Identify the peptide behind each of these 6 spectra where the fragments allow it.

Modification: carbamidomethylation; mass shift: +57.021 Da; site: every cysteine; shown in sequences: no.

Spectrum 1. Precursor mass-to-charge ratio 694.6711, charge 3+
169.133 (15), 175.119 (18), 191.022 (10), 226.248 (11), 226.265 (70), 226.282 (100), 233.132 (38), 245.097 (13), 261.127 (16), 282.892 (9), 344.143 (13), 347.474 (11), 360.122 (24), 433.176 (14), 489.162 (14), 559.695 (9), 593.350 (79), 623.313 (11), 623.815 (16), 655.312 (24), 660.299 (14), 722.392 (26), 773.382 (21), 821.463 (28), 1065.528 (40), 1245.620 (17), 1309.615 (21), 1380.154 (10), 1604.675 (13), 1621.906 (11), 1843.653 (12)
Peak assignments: 175.119 -> y1 | 593.350 -> y5 | 722.392 -> y6 | 821.463 -> y7 | 1065.528 -> y9 | 1309.615 -> y11 | 655.312 -> y11²⁺ | 261.127 -> b2 | 433.176 -> b4 | 660.299 -> b6 | 773.382 -> b7 | 1245.620 -> y11-CH4SO | 623.313 -> y11-CH4SO²⁺ | 233.132 -> a2 | 245.097 -> internal PM(+15.99) | 344.143 -> internal DEV | 360.122 -> internal PM(+15.99)D | 489.162 -> internal PM(+15.99)DE | 623.815 -> y11-CH4SO²⁺ iso1
Shortlist:
1. M(+15.99)LGDLNLPM(+15.99)DEVEPALHR, probability 99%
Chemical formula: C88H144N24O30S2
Share of listed intensity explained: 61%
From protein: Uncharacterized protein (CHLRE_02g088050v5, A0A2K3E136)
Residues the ladder does not order: M1-L2, G3-D4, L5-N6, P8-M9, D10-E11, P14-H17

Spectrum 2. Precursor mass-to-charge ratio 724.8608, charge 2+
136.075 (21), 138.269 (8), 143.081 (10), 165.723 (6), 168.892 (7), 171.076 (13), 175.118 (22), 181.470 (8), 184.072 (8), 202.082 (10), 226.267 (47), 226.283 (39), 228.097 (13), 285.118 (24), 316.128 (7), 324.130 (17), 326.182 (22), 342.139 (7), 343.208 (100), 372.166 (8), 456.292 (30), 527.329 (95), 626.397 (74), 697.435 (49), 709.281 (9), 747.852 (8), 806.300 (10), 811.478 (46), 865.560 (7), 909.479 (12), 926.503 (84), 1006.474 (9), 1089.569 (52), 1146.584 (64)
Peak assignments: 175.118 -> y1 | 343.208 -> y3 | 456.292 -> y4 | 527.329 -> y5 | 626.397 -> y6 | 697.435 -> y7 | 811.478 -> y8 | 926.503 -> y9 | 1089.569 -> y10 | 1146.584 -> y11 | 202.082 -> b3 | 326.182 -> y3-NH3 | 909.479 -> y9-NH3 | 184.072 -> b3-H2O | 285.118 -> b4-H2O | 342.139 -> b5-H2O | 806.300 -> b9-NH3 | 136.075 -> Imm-Y
Shortlist:
1. GGSTGYDNAVALPAR, probability 99%
Chemical formula: C61H97N19O22
Share of listed intensity explained: 77%
Residues the ladder does not order: G1-S3, P13-A14

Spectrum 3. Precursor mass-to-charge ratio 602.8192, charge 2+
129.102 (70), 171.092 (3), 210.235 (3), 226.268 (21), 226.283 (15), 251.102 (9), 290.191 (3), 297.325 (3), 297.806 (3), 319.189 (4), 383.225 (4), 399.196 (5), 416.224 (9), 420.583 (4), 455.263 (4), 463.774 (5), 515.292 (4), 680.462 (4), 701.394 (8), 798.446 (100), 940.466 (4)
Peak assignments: 416.224 -> y4 | 515.292 -> y5 | 701.394 -> y7 | 798.446 -> y8 | 463.774 -> y9²⁺ | 399.196 -> y4-NH3 | 455.263 -> y9-NH3²⁺ | 251.102 -> a2
Shortlist:
1. DYKPSVVPGSR, probability 99%
Chemical formula: C53H85N15O17
Share of listed intensity explained: 50%
From protein: Uncharacterized protein (CHLRE_13g576400v5, A8HT91)
Residues the ladder does not order: D1-Y2, S5-V6, P8-R11

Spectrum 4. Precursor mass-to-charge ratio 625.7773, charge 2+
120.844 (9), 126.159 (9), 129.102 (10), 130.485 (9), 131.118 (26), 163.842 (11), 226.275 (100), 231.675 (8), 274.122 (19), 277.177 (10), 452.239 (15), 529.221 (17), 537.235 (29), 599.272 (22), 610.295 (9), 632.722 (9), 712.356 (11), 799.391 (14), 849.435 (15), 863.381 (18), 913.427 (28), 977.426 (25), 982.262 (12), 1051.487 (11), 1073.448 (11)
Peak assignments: 863.381 -> y7 | 977.426 -> y8 | 274.122 -> b2 | 452.239 -> y4-CH4SO | 599.272 -> y5-CH4SO | 712.356 -> y6-CH4SO | 799.391 -> y7-CH4SO | 913.427 -> y8-CH4SO
Shortlist:
1. LCNSLM(+15.99)M(+15.99)HGR, probability 60%

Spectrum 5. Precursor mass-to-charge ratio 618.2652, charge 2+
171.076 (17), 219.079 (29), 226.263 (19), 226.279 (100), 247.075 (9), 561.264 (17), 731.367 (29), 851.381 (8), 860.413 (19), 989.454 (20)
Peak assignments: 561.264 -> y4 | 731.367 -> y6 | 860.413 -> y7 | 989.454 -> y8 | 247.075 -> b2 | 219.079 -> a2
Shortlist:
1. DMEEGLEQER, probability 90%
Chemical formula: C48H78N14O22S
Share of listed intensity explained: 46%
From protein: Uncharacterized protein (CHLRE_18g749797v5, A0A2K3CNK3)
Residues the ladder does not order: D1-M2, G5-L6, E7-R10

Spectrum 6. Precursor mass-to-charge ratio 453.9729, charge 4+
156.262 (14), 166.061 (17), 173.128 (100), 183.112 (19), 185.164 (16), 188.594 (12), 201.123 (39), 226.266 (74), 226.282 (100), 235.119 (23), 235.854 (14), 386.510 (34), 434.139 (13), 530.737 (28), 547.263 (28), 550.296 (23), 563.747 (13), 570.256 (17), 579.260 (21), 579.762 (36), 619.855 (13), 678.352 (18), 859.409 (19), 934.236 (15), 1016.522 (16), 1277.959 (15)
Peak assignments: 530.737 -> y8²⁺ | 579.260 -> y9²⁺ | 386.510 -> y9³⁺ | 201.123 -> b2 | 859.409 -> y7-CH4SO | 547.263 -> y9-CH4SO²⁺ | 570.256 -> y9-H2O²⁺ | 183.112 -> b2-H2O | 173.128 -> a2
Shortlist:
1. SLQVIDPHTHEYM(+15.99)AR, probability 60%

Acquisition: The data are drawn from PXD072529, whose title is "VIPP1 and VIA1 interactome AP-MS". Species listed for the study: Synechocystis sp. PCC 6803 and Chlamydomonas reinhardtii. Proteins were proteolysed with trypsin. The method of fragmentation was HCD.